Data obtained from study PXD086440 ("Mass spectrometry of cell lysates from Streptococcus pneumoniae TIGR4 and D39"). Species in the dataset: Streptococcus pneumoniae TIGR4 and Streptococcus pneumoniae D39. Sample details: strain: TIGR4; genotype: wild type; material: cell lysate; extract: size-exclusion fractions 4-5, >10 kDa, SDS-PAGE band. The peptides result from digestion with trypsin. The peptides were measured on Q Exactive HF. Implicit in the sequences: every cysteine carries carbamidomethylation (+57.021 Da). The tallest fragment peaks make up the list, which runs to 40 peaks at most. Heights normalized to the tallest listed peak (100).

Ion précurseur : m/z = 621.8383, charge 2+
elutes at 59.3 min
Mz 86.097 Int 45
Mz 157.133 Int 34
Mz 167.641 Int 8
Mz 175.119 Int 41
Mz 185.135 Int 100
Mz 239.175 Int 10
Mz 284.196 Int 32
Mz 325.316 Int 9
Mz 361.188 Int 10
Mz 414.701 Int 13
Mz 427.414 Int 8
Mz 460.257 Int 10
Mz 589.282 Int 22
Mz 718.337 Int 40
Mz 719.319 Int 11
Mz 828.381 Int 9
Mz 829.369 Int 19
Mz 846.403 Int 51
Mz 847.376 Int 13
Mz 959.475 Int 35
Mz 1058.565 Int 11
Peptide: LAVLQEEVADR, 0.99
Calculated monoisotopic mass: 1241.6616 Da
Backbone bonds with an ion: 7 of 10
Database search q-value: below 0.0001
Matched peaks:
846.40 y7
86.10 immonium L/I
175.12 y1
718.34 y6
959.48 y8
157.13 a2
284.20 b3
829.37 y7-NH3
414.70 y7-H2O^2+
1058.57 y9
361.19 y3
460.26 y4
828.38 y7-H2O